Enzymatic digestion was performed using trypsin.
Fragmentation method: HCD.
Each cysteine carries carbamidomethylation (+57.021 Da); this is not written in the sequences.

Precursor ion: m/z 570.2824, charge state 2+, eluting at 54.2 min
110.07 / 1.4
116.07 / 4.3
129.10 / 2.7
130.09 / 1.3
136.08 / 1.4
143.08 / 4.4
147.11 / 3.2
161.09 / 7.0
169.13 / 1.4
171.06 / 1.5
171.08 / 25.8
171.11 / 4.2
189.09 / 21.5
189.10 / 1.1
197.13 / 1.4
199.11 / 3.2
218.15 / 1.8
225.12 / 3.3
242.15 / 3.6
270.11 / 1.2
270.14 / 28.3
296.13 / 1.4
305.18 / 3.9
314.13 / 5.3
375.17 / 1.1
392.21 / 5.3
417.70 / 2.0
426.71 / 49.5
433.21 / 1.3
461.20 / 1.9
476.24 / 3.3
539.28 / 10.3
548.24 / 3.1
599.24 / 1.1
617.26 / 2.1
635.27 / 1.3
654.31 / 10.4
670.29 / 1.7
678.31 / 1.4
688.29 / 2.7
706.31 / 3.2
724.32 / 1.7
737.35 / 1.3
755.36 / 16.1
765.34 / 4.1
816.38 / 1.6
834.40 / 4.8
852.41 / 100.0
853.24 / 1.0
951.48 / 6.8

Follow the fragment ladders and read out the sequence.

Converting the precursor at m/z 570.2824 (2+) to neutral mass gives 1138.550 Da.

y ions in order from the C-terminus, measured from water plus a proton (19.018):
y1 147.11: +128.09 = K
y2 218.15: +71.04 = A
y3 305.18: +87.03 = S
y4 392.21: +87.03 = S
y5 539.28: +147.07 = F
y6 654.31: +115.03 = D
y7 755.36: +101.05 = T
y8 852.41: +97.05 = P
y9 951.48: +99.07 = V
Final y -> MH+: 188.08 = a gap that fits G + M, or S + T (order open)

What the steps support is (188.08 Da)VPTDFSSAK; they leave the rest open.

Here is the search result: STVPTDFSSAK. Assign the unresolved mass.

ST weighs 188.080, for the gap of 188.08.
The peptide's calculated mass is 1138.551 Da.

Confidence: secure
Fragment annotation:
y1-H2O: 129.10
y1-NH3: 130.09
y1: 147.11
a2: 161.09
int(VP-CO): 169.13
b2-H2O: 171.08
int(PT-CO): 171.11
b2: 189.09
int(VP): 197.13
int(PT): 199.11
y2: 218.15
y5++: 270.14
int(PTD-H2O): 296.13
y3: 305.18
int(PTD): 314.13
y4: 392.21
y8-H2O++: 417.70
y8++: 426.71
int(PTDF): 461.20
y9++: 476.24
y5: 539.28
int(PTDFS): 548.24
int(PTDFSS): 635.27
y6: 654.31
y7-H2O: 737.35
y7: 755.36
y8-H2O: 834.40
y8: 852.41
y9: 951.48